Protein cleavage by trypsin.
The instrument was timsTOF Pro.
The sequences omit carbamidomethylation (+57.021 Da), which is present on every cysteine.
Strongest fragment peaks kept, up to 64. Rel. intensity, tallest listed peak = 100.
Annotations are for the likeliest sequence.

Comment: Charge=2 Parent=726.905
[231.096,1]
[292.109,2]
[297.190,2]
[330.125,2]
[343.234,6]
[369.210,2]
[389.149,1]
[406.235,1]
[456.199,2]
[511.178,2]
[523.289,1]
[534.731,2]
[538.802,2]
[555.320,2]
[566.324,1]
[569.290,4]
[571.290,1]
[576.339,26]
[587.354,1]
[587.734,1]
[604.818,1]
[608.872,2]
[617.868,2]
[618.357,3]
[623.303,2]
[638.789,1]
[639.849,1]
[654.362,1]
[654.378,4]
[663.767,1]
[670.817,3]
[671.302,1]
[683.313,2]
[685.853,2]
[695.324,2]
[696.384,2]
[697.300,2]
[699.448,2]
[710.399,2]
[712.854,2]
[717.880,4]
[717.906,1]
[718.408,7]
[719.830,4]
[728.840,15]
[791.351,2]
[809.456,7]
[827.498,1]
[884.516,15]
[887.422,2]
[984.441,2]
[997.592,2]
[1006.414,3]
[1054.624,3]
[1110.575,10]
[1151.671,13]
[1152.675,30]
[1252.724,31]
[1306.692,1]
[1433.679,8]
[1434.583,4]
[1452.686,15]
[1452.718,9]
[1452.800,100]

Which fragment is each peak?
1452.80 = prec | 1252.72 = y12 | 576.34 = y11^2 | 884.52 = y8 | 1151.67 = y11 | 1110.58 = b11 | 343.23 = y3 | 569.29 = b6 | 1054.62 = y10 | 618.36 = y12-NH3^2 | 699.45 = y6 | 997.59 = y9 | 369.21 = internal-TPGI | 617.87 = y12-H2O^2 | 827.50 = y7 | 566.32 = internal-PGIGQI | 1306.69 = b13 | 717.91 = prec-H2O^2

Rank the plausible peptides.
AETPGIGQIKDPVK, near certain, 99%

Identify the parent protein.
Zona pellucida protein AX 4 isoform X1 (zpax4, A0A6P6PNG0, Carassius auratus), residues 1093 to 1106 (other genes whose proteins hold it: 7).

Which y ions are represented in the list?
y3, y6, y7, y8, y9, y10, y11 and y12.

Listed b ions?
b6, b11 and b13.